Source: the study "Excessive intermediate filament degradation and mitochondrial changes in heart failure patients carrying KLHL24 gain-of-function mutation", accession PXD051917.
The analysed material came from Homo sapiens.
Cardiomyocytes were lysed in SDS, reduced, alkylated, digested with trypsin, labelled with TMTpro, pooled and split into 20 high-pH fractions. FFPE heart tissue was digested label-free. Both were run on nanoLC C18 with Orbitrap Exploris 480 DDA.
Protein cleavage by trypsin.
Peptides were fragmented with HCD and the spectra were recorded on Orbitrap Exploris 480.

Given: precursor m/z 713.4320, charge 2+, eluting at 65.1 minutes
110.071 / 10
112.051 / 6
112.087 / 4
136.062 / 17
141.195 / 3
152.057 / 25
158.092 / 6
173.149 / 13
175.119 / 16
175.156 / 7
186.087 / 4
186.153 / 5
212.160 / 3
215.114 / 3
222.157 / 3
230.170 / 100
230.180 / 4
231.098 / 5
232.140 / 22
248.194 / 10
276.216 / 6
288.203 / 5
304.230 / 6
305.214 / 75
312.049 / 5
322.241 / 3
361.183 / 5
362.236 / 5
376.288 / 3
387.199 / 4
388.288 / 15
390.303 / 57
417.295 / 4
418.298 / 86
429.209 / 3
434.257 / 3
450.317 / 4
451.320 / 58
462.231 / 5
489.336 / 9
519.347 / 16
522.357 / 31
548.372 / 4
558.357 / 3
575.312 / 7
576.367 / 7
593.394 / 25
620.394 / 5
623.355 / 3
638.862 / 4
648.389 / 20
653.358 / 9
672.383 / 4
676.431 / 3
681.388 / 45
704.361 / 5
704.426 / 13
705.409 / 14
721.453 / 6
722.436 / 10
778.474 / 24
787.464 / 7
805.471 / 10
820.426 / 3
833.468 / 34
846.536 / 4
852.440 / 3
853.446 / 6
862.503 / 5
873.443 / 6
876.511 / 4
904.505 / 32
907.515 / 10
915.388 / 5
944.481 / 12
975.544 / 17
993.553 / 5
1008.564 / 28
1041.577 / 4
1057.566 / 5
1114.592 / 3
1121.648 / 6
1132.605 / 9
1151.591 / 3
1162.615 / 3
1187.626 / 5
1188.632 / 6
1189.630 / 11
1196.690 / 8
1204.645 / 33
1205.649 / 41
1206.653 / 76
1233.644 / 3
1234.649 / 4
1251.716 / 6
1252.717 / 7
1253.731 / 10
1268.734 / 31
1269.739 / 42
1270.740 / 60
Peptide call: (tmtpro)-ITEGQAAK(tmtpro) [confident, 99%]
Chemical formula: C50[13C]14H110N12[15N]4O19
Mass error: +0.7 ppm
Bond coverage: 7 of 7
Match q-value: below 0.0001
Taxon: Homo sapiens
Residues whose order the peaks leave open: none
Identified fragments:
- b1, 418.298
- tag ion, 305.214
- y1, 451.320
- a1, 390.303
- b5, 833.468
- b6, 904.505
- y2, 522.357
- y7, 1008.564
- y3, 593.394
- y5, 778.474
- b3, 648.389
- b7, 975.544
- b2, 519.347
- b4, 705.409
- prec-18(2+), 704.426
- y6, 907.515
- a5, 805.471
- y3-17, 576.367
- y4, 721.453
- a3, 620.394
- a6, 876.511